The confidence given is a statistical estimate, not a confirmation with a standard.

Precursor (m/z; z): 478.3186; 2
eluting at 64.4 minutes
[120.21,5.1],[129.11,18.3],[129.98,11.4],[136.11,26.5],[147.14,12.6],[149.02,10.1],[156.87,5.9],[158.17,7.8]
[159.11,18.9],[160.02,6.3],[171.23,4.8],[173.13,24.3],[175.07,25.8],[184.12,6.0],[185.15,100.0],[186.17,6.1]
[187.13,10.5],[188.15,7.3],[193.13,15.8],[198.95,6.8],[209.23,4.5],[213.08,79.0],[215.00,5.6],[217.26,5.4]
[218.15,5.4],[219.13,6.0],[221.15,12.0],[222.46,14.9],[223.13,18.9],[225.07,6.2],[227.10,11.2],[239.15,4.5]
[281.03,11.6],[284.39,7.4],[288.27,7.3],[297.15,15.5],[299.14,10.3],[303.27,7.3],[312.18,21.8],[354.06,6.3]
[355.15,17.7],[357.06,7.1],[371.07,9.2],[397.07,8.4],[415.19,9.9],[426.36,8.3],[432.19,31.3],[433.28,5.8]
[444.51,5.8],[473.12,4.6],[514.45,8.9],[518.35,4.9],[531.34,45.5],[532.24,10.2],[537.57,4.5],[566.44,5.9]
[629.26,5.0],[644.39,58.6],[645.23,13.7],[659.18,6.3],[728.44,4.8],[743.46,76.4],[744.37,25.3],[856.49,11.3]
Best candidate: VLVLVGSLR 99%
Modified residues: none
Molecular formula: C44H82N12O11
Theoretical neutral mass: 954.6226 Da
Matched intensity: 53%
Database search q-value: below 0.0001
Protein match: NADPH-dependent FMN reductase (MSMEI_0987, I7FIU5)
Protein's organism: Mycolicibacterium smegmatis
Neutral mass: 954.623 Da
Assigned peaks: 175.07 y1; 185.15 a2; 213.08 b2; 288.27 y2; 312.18 b3; 415.19 y4-NH3; 432.19 y4; 433.28 y4 iso1; 531.34 y5; 532.24 y5 iso1; 644.39 y6; 645.23 y6 iso1; 743.46 y7; 744.37 y7 iso1; 856.49 y8

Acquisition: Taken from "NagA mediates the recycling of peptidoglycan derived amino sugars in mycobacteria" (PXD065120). Species: Mycolicibacterium smegmatis. Sample conditions: material: whole cells; medium: Middlebrook 7H9; time: mid-exponential phase (OD600 0.8); genotype: nagA deletion mutant. Protease for the digest: trypsin. Instrument of acquisition: Orbitrap Fusion. Fragment masses are of low resolution, good to about 0.5 m/z.